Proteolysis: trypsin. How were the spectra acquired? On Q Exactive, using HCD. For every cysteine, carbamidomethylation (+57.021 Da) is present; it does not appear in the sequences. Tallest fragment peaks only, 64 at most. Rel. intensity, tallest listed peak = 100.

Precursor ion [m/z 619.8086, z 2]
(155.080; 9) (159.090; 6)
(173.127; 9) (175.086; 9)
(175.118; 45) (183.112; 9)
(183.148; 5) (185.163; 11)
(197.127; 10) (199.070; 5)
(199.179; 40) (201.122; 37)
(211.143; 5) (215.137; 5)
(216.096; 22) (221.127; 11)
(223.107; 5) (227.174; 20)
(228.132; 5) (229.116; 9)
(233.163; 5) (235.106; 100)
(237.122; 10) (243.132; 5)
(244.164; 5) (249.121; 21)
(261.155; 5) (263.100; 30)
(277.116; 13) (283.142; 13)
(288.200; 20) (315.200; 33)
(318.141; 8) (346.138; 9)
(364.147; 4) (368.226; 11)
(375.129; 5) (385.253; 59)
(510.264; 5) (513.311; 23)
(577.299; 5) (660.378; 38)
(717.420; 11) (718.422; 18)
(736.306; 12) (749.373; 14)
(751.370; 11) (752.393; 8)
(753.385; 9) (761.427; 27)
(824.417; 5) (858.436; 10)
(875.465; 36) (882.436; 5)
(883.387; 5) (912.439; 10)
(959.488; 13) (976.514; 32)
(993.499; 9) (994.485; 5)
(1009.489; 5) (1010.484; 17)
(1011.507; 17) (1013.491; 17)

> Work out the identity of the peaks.
y1 = 175.118, y2 = 288.200, y3 = 385.253, y4 = 513.311, y5 = 660.378, y6 = 761.427, y7 = 875.465, y8 = 976.514, b2 = 263.100, b3 = 364.147, y3-NH3 = 368.226, y7-NH3 = 858.436, y8-NH3 = 959.488, b3-H2O = 346.138, a2 = 235.106, internal PL-CO = 183.148, internal PL = 211.143, internal TN = 216.096, internal FT-CO = 221.127, internal FT = 249.121

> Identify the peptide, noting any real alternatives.
DFTNTFQPLR (confidence 0.99)

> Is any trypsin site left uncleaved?
No, none.